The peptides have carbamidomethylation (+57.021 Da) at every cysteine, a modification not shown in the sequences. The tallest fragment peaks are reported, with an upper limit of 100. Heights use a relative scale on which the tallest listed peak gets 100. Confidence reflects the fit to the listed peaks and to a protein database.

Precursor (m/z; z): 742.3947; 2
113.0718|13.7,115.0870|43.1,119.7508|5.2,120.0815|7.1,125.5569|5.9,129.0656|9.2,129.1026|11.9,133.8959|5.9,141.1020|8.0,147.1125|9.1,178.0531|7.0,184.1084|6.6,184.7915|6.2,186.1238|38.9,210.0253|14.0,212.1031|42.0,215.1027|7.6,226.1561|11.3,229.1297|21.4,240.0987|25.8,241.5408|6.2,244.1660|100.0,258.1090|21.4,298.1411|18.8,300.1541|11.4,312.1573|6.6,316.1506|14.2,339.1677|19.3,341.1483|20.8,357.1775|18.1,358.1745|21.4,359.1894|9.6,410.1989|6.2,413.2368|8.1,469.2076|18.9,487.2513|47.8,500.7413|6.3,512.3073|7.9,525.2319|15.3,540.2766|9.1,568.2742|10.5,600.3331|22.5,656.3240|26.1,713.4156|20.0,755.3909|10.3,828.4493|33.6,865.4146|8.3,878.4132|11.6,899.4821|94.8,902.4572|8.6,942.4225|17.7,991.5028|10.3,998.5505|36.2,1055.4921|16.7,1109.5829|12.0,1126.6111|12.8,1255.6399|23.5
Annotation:
- 147.1125: y1 +K
- 244.1660: y2 +P
- 359.1894: y3 +D
- 487.2513: y5 +GA
- 600.3331: y6 +I
- 713.4156: y7 +L
- 828.4493: y8 +D
- 899.4821: y9 +A
- 998.5505: y10 +V
- 1126.6111: y11 +Q
- 1255.6399: y12 +E
- 229.1297: b2 +AR[+0.9840]
- 358.1745: b3 +E
- 656.3240: b6 +QVA
- 129.1026: y1-H2O
- 226.1561: y2-H2O
- 1109.5829: y11-NH3
- 212.1031: b2-NH3
- 341.1483: b3-NH3
- 469.2076: b4-NH3
- 568.2742: b5-NH3
- 129.0656: internal-GA
- 240.0987: internal-EQ-H2O
- 258.1090: internal-EQ
- 300.1541: internal-ADL
- 339.1677: internal-EQV-H2O
- 357.1775: internal-EQV
- 413.2368: internal-ADLI
Plausible peptides:
1. AR[+0.9840]EQVADLIGADPK, 0.90
PTMs: citrullination on R2
Formula: C63H106N18O23
Explained intensity: 68%
Cleavages seen: 11 of 13
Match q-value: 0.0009
Precursor neutral mass: 1482.775 Da
Residues the ladder does not order: A1-R2, G10-A11

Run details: Enzyme: trypsin. Fragmentation was carried out by HCD, with Q Exactive as the instrument.